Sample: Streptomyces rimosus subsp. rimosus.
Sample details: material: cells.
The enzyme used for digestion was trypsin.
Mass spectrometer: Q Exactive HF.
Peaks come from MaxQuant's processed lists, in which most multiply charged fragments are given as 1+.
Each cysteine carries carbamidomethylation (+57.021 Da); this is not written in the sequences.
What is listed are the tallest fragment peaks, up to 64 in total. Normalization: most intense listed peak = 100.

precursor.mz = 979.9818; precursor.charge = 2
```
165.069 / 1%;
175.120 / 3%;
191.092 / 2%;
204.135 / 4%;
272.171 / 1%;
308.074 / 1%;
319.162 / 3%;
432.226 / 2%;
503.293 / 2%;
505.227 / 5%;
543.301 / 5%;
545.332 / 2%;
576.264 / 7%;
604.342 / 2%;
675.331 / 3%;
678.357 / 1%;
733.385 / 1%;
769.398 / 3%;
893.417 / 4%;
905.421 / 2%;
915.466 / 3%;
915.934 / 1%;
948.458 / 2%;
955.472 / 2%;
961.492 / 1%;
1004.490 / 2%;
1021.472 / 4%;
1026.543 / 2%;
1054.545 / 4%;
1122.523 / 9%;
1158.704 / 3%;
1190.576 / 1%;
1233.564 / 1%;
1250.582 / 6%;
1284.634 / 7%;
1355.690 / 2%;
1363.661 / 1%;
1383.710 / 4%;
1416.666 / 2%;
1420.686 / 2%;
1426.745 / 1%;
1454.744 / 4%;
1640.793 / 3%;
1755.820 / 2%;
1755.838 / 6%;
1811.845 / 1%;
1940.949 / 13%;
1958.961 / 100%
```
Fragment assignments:
  204.135 y2
  319.162 y3
  505.227 y5
  576.264 y6
  675.331 y7
  905.421 y9
  1004.490 y10
  1190.576 y11
  1416.666 y13
  543.301 b6
  769.398 b8
  955.472 b9
  1054.545 b10
  1284.634 b12
  1383.710 b13
  1454.744 b14
  1640.793 b16
  1755.838 b17
  893.417 y18-17^2
  1426.745 a14
  1958.961 parent
Candidate sequences:
#1 RGSGGKPEWVTEVAGEDGK (0.99)
PTMs: none | Precursor error: -0.2 ppm | Intensity explained: 71% | Bonds covered: 9 of 18 | Protein match: Peptidase propeptide and YPEB domain protein (SRIMR7_08755, A0ABY3YWB7) | Position in protein: 42-60 | Observed mass: 1957.949 Da | Stretches of unproven order: R1-K6, P7-E8, T11-E12, G15-E16, G18-K19